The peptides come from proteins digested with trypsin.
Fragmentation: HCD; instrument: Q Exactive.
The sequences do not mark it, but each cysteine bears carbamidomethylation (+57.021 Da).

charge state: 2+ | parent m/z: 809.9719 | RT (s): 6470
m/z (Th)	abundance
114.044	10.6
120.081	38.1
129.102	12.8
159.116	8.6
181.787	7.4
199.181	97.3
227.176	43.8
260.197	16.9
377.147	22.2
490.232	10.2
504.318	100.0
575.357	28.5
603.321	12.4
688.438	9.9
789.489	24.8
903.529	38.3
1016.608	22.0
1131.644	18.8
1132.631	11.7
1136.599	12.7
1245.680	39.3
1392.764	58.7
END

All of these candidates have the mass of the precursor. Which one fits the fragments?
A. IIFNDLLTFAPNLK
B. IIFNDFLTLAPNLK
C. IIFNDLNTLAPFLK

Choice C (IIFNDLNTLAPFLK).

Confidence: 90%
Fragment assignments:
y2 +LK: 260.20
y4 +PF: 504.32
y5 +A: 575.36
y6 +L: 688.44
y7 +T: 789.49
y8 +N: 903.53
y9 +L: 1016.61
y10 +D: 1131.64
y11 +N: 1245.68
y12 +F: 1392.76
b2 +II: 227.18
b5 +FND: 603.32
y1-H2O: 129.10
a2: 199.18
FND internal: 377.15
IFND internal: 490.23
Imm-F: 120.08